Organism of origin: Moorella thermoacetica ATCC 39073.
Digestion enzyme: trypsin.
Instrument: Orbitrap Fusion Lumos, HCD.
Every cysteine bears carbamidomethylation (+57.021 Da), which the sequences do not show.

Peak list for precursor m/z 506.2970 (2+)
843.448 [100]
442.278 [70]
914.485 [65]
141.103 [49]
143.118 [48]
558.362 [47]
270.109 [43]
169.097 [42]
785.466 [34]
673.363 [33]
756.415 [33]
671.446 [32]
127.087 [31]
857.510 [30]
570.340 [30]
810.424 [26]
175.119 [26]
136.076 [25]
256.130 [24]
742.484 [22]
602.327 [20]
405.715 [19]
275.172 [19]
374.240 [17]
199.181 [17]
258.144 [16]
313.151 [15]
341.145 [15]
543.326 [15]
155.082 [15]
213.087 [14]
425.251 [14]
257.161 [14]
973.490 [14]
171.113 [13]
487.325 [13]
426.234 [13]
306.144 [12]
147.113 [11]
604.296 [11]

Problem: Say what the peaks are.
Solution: a2 at 127.087, y1 at 147.113, b2 at 155.082, y2-H2O at 257.161, y2-NH3 at 258.144, b3 at 270.109, y2 at 275.172, a4 at 313.151, b4 at 341.145, y3 at 374.240, y4 at 487.325, y5 at 558.362, y6 at 671.446, y7 at 742.484, y8 at 857.510

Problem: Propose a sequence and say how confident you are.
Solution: GPDALALVQK
Confidence in the match: 99%
Further peaks fit a co-eluting peptide: GIAAYAYHAGELGAR [z=3] - b2 at 171.113, y1 at 175.119, y6 at 602.327, y7 at 673.363, y8 at 810.424, y9 at 973.490